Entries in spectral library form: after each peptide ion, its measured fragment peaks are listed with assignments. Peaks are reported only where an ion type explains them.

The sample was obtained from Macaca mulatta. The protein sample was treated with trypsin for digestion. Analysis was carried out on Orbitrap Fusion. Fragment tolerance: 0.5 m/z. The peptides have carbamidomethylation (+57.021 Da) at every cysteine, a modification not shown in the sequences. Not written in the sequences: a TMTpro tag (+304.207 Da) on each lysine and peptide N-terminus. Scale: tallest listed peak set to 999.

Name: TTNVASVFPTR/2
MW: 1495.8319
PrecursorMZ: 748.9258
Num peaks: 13
406.2 481 b1
520.3 718 y4
689.3 398 y6-NH3
706.4 597 y6
720.3 413 b4
739.8 642 precursor-H2O++
760.4 465 y7-NH3
791.4 775 b5
878.5 925 b6
959.5 867 b7-H2O
1091.5 544 y10
1092.6 467 y10 iso1
1124.5 999 b8
Match confidence: 98%